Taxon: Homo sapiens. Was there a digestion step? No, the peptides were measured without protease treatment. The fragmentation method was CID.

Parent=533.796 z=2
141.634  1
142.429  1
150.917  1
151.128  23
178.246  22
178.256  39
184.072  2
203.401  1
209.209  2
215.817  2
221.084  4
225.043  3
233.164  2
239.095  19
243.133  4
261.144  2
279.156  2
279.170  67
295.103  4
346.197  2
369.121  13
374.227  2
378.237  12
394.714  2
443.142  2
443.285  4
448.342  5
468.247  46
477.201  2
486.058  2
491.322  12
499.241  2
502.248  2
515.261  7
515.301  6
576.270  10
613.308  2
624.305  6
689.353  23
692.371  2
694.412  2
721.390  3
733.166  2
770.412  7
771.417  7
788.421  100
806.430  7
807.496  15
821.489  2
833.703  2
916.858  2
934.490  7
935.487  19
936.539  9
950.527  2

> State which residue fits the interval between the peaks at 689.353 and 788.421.
The observed gap, 99.068, agrees with the residue mass of valine (V), 99.068.

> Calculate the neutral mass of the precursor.
1065.577 Da. Working: subtract the proton mass 1.00728 from the m/z, then multiply by 2.

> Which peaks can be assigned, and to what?
279.170 -> y2 | 378.237 -> y3 | 477.201 -> b4 | 491.322 -> y4 | 576.270 -> b5 | 689.353 -> b6 | 770.412 -> b7-H2O | 788.421 -> b7 | 935.487 -> b8

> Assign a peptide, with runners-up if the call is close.
LM[Oxidation]TDVLVFL (99%)